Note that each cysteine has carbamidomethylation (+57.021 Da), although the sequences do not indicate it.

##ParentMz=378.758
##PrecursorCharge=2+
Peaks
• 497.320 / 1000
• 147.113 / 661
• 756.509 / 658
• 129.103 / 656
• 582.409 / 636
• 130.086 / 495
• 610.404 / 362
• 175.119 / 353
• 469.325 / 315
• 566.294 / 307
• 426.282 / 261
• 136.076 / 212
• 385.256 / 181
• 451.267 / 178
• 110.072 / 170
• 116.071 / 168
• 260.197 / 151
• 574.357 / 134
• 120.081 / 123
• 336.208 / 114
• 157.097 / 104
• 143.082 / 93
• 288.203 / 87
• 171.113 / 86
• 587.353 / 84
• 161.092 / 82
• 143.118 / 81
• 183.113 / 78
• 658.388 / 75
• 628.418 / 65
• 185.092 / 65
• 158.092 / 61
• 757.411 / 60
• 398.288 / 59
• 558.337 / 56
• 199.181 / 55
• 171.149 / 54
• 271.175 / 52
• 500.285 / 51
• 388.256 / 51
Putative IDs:
  RGVLALK (0.75)
Fragment ions:
147.113,y1 +K
260.197,y2 +L
426.282,b4
497.320,b5 +A
610.404,b6 +L
129.103,y1-18
130.086,y1-17
398.288,a4
469.325,a5
582.409,a6
756.509,prec

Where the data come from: The sample originates from Trypanosoma brucei. The peptides come from proteins digested with trypsin. What were the spectra measured on? Q Exactive. Where isotope peaks gave a fragment's charge, it was converted to its singly charged m/z.